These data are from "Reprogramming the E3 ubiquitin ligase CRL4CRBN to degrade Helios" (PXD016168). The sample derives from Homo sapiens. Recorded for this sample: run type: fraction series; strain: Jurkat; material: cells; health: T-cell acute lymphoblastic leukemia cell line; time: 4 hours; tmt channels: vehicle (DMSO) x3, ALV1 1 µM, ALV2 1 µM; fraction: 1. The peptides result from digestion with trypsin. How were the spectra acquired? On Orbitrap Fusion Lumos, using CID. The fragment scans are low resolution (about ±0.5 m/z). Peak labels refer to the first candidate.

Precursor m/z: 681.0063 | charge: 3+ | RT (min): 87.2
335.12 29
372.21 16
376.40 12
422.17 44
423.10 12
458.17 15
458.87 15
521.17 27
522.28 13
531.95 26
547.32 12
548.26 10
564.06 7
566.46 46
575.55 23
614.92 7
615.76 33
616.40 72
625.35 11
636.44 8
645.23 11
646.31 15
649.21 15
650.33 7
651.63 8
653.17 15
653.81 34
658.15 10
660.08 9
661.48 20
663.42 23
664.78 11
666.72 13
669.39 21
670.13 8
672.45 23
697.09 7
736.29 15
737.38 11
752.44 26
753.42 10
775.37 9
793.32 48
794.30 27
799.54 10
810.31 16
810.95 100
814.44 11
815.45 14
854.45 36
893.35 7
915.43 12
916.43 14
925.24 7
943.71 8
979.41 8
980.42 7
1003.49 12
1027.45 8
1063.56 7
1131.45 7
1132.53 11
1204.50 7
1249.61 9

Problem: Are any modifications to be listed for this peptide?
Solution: Yes. Present: a TMT 6/10/11-plex tag on the N-terminus and carbamidomethylation on C16.

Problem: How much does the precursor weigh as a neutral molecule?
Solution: With 1.00728 as the proton mass, (m/z − 1.00728) × 3 = 2039.997 Da.

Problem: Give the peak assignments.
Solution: 335.12 = y2 | 372.21 = b2 | 422.17 = y3 | 423.10 = y3 isotope | 521.17 = y4 | 531.95 = b8^2 | 564.06 = y10^2 | 566.46 = b4 or b9-H2O^2 | 575.55 = b9^2 | 615.76 = b10-H2O^2 | 636.44 = y11-H2O^2 | 645.23 = y11^2 | 649.21 = y5 | 650.33 = y5 isotope | 653.81 = b11^2 | 697.09 = b12^2 | 736.29 = y6 | 752.44 = b6 | 753.42 = b6 isotope | 793.32 = y7 | 794.30 = y7 isotope | 810.31 = b14^2 | 915.43 = b7 | 979.41 = y9 | 1131.45 = b9-H2O

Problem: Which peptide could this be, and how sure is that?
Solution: [+229.1629]-AAPPGEYFSVGSQVSC[+57.0215]R
Chance of being right: 0.99
Lower-ranked matches: none close

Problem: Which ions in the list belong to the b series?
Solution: b2, b6, b7, b8, b9, b11, b12 and b14.

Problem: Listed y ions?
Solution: y2, y3, y4, y5, y6, y7, y9, y10 and y11.

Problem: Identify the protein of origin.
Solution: Protein LSM12 (LSM12, Q3MHD2), residues 2 to 18.

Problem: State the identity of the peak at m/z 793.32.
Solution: The peak at m/z 793.32 belongs to y7, i.e. the last 7 residues (GSQVSCR), charge 1+.